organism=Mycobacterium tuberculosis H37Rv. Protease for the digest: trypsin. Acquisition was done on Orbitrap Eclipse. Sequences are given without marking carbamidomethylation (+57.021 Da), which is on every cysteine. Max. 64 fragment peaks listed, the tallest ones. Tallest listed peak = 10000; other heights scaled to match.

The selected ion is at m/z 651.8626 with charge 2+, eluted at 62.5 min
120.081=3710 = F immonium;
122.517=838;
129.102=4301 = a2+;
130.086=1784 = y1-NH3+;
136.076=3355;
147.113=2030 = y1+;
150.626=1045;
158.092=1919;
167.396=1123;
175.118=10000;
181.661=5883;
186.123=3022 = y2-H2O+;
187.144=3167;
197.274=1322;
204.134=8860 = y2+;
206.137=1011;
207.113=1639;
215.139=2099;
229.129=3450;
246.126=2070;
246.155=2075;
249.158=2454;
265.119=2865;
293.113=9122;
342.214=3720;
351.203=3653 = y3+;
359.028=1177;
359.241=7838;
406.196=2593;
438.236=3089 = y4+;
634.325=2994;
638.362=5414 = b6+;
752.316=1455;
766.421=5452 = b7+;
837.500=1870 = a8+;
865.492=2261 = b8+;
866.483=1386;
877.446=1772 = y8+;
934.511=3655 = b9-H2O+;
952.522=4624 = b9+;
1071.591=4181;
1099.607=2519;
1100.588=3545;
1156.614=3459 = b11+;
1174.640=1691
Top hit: VGLRPDQVSFGK
Confidence: very strong
Modified residues: none; Monoisotopic mass: 1301.7092 Da; Intensity explained: 40%; Precursor neutral mass: 1301.711 Da